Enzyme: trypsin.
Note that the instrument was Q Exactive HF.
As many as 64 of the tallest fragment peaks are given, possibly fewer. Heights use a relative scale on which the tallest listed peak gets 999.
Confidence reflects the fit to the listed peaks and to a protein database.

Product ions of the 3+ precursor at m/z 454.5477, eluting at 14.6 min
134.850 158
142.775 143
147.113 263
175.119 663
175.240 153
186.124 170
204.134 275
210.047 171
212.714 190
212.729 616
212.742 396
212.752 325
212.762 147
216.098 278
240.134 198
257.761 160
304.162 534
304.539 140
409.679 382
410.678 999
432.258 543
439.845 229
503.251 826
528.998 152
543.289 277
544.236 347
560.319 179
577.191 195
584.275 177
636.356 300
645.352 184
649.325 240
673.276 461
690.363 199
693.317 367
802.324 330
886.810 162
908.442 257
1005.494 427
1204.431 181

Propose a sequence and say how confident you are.
EREEEEQKER (99%)

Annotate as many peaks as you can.
y1 175.119, y2 304.162, y3 432.258, y4 560.319, b4 544.236, b5 673.276, b6 802.324, y4-NH3 543.289

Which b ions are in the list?
b4, b5 and b6.

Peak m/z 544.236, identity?
Ion: b4. m/z: 544.236. Corresponds to the first 4 residues (EREE), charge 1+.

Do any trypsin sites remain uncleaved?
2, C-terminal to R2 and K8.

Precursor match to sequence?
The error is -0.5 ppm, given a calculated m/z of 454.5479.